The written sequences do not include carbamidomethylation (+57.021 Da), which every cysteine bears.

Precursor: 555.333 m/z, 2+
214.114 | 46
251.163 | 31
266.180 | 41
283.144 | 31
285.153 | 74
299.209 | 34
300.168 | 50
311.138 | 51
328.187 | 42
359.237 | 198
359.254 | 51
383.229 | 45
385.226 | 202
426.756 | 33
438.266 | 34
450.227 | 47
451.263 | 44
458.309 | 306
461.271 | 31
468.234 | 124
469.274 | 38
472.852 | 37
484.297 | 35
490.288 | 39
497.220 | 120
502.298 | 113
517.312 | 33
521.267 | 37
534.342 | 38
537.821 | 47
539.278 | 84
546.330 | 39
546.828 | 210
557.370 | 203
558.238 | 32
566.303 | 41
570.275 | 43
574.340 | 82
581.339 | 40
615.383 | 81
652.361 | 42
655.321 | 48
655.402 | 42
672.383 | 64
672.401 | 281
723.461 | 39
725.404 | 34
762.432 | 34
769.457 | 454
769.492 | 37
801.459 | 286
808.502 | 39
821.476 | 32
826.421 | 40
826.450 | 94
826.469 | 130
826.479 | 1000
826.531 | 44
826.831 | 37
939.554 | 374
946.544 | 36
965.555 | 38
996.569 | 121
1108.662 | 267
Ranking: {"LGLGPDVVLAR": "99%"}
Theoretical neutral mass: 1108.6604 Da
Share of listed intensity explained: 55%
Bonds covered: 8 of 10
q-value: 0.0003
Source protein: Alpha-methylacyl-CoA racemase (CCNA_01917, A0A0H3C7Q8)
Neutral mass: 1108.651 Da
Order taken from the database: L9-R11
Assigned peaks: 359.237 y3 +LAR, 458.309 y4 +V, 557.370 y5 +V, 672.401 y6 +D, 769.457 y7 +P, 385.226 y7 2+, 826.479 y8 +G, 939.554 y9 +L, 996.569 y10 +G, 438.266 b5, 652.361 b7 +DV, 328.187 y6-NH3 2+, 461.271 y9-H2O 2+, 490.288 y10-NH3 2+, 266.180 b3-H2O, 546.330 p-H2O 2+, 546.828 p-NH3 2+

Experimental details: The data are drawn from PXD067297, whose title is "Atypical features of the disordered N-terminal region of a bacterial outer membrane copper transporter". Taxonomy: Caulobacter vibrioides NA1000. The sample: strain: NA1000; medium: PYE. Protein digestion was performed with trypsin. The mass spectrometer used for acquisition was timsTOF Pro.